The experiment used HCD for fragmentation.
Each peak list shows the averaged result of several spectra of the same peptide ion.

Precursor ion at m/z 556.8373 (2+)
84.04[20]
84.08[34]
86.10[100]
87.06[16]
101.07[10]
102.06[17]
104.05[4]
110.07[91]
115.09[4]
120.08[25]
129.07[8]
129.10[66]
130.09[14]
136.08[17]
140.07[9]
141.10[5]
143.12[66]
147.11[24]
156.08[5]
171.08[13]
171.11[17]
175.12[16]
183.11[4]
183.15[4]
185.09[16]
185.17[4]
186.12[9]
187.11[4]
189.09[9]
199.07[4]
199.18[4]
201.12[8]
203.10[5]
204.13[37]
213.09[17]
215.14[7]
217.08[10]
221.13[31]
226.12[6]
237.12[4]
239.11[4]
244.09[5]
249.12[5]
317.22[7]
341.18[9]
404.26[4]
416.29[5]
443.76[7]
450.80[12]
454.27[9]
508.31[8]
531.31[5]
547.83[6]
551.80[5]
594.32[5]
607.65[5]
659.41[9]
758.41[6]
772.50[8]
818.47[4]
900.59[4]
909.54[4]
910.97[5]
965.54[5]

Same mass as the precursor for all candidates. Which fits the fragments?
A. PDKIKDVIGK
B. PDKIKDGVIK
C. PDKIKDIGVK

Select A (PDKIKDVIGK). How many b and y ions does each candidate match? 14 for A, 11 for B and 11 for C.

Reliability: firm, 99%
Fragment annotation:
86.10: imm L/I
129.10: y1-18
204.13: y2
84.08: imm K-17
147.11: y1
213.09: b2
185.09: a2
130.09: y1-17
450.80: y8^2
186.12: y2-18
659.41: y6
341.18: b3
454.27: b4
508.31: y9^2
772.50: y7
317.22: y3
547.83: p-18^2
416.29: y4
531.31: y5
187.11: y2-17
909.54: b8
900.59: y8